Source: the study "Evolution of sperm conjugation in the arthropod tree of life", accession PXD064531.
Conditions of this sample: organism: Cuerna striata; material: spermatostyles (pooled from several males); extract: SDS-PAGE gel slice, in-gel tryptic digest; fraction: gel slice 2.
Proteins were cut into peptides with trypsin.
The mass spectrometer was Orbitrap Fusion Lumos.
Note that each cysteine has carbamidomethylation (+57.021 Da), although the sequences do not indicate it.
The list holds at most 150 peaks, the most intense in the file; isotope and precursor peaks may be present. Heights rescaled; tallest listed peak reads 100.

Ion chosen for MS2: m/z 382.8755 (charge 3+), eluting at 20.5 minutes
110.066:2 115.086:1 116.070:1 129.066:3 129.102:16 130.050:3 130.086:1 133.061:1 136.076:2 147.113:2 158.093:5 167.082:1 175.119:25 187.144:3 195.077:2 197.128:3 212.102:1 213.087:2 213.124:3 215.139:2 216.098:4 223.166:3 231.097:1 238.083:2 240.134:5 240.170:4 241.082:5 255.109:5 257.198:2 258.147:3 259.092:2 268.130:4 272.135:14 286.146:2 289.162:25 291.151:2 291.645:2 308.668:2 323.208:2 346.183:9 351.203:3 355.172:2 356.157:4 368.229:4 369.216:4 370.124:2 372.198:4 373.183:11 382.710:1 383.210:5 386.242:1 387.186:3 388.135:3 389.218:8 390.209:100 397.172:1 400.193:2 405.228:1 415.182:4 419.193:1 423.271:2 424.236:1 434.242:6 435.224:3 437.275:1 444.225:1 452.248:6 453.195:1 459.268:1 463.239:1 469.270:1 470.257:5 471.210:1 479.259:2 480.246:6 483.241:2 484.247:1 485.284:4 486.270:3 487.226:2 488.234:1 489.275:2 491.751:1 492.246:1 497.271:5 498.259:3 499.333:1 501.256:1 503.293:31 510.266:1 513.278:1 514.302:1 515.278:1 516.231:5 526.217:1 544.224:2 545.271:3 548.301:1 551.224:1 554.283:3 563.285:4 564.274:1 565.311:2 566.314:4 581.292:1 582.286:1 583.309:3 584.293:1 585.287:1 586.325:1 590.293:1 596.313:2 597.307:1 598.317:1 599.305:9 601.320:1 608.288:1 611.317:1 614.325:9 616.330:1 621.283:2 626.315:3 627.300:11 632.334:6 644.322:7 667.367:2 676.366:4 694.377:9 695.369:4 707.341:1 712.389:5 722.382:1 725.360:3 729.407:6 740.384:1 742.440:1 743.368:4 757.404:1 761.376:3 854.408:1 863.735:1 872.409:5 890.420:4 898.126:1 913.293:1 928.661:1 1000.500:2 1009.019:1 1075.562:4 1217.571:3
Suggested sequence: KKEEELTNR (0.99)
Modified residues: none
Monoisotopic mass: 1145.6041 Da
Explained intensity: 60%
Bond coverage: 7 of 8
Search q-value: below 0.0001
Protein match: Uncharacterized protein (g.14322, A0A1B6EY59)
Order taken from the database: none
Peaks accounted for:
129.102 b2^2
158.093 y1-NH3
175.119 y1
187.144 int(LT-CO)
197.128 int(LT-H2O)
215.139 int(LT)
216.098 int(TN)
231.097 int(EE-CO)
240.170 b2-NH3
241.082 int(EE-H2O)
257.198 b2
258.147 b4^2
259.092 int(EE)
272.135 y2-NH3
289.162 y2
368.229 b3-H2O
369.216 b3-NH3
370.124 int(EEE-H2O)
372.198 y3-H2O
373.183 y3-NH3
386.242 b3
387.186 int(KEE)
388.135 int(EEE)
390.209 y3
485.284 y4-H2O
486.270 y4-NH3
497.271 b4-H2O
498.259 b4-NH3
503.293 y4
515.278 b4
516.231 int(KEEE)
614.325 y5-H2O
616.330 a5
626.315 b5-H2O
627.300 b5-NH3
632.334 y5
644.322 b5
740.384 b6-NH3
743.368 y6-H2O
757.404 b6
761.376 y6
872.409 y7-H2O
890.420 y7
1000.500 y8-H2O